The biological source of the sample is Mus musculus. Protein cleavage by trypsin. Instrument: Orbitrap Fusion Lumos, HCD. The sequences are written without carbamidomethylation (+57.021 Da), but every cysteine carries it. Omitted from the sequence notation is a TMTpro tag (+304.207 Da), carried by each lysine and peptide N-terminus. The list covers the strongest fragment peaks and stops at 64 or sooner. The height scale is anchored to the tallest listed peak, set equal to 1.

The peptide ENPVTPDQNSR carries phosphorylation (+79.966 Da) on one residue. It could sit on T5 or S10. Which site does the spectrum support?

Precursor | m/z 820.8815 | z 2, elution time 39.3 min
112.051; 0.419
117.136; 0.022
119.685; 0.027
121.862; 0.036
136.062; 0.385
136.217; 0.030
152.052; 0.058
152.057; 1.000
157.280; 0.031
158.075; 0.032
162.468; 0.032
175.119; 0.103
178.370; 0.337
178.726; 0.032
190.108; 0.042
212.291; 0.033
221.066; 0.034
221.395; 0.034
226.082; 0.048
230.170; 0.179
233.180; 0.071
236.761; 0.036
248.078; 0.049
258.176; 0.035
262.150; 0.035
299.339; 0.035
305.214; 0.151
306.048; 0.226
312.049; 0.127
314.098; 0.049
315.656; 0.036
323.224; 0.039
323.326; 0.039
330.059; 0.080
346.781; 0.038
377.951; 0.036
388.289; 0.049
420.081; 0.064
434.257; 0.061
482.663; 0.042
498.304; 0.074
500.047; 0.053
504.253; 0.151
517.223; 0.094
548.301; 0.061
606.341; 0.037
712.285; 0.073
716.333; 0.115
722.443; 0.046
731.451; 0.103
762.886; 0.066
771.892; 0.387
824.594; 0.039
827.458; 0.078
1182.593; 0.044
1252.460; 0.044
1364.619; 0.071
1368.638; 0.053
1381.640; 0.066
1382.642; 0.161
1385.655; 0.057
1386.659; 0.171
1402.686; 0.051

What is seen for y2 at 262.150, y4 at 504.253 and y6 at 716.333 fits T5 and does not fit S10. The peptide is ENPVT[Phospho]PDQNSR; the site is T5.

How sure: 0.99
Peak identities: 175.119 = y1, 262.150 = y2, 305.214 = whole tag, 434.257 = b1, 504.253 = y4, 548.301 = b2, 716.333 = y6, 771.892 = precursor-H3PO4 2+, 827.458 = b5-H3PO4